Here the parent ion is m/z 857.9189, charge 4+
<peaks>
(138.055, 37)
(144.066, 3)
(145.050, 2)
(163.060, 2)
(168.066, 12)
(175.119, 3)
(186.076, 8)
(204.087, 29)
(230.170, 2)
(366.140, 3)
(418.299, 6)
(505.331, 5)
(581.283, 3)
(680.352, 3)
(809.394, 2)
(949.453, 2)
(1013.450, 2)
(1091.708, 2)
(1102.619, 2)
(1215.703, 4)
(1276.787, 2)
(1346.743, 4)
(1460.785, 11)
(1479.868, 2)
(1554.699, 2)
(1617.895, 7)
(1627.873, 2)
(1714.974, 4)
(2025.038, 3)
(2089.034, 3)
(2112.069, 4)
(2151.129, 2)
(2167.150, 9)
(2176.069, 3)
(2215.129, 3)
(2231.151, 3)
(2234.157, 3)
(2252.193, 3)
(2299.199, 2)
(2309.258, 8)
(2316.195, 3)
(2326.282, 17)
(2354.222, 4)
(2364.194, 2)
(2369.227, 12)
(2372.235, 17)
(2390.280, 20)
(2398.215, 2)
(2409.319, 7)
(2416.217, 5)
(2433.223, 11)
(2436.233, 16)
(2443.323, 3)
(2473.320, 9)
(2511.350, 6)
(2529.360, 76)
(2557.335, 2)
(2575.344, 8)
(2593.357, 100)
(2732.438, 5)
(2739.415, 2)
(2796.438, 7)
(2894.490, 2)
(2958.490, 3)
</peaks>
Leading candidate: (tmtpro)-ISPGK(tmtpro)N(HexNAc2Hex3Fuc1)ATGM(ox)EVGWYR - fairly high, 90%
Modified residues: a TMTpro tag on the N-terminus, a TMTpro tag on K5, an N-glycan of composition HexNAc2Hex3Fuc1 on N6 and oxidation on M10
Precursor error: +0.1 ppm
Cleavages seen: 9 of 15
Source protein: Myelin-oligodendrocyte glycoprotein (Mog, Q63345)
Protein positions: 53-68
Species: Rattus norvegicus
Peak labels:
| m/z | ion |
|---|---|
| 138.06 | oxonium HexNAc fragment |
| 144.07 | oxonium HexNAc fragment |
| 168.07 | oxonium HexNAc-2H2O |
| 175.12 | y1 |
| 186.08 | oxonium HexNAc-H2O |
| 204.09 | oxonium HexNAc |
| 366.14 | oxonium HexHexNAc |
| 418.30 | b1 |
| 505.33 | b2 |
| 581.28 | y4 |
| 680.35 | y5 |
| 809.39 | y6 |
| 949.45 | y8-CH4SO |
| 1013.45 | y8 |
| 1091.71 | b5 |
| 1276.79 | b7 |
| 2390.28 | Y0 |
| 2593.36 | Y1 |
| 2739.42 | Y1+Fuc |
| 2796.44 | Y2 |
| 2958.49 | Y3 |

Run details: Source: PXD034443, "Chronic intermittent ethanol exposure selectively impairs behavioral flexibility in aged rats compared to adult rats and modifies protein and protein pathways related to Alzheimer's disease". In terms of species, the sample is from Rattus norvegicus. Sample conditions: material: hippocampus; time: aged (70 weeks old at start); tmt mix: ethanol gavage and water gavage rats; fraction: 9. Digestion enzyme: trypsin. Data acquired on Q Exactive HF.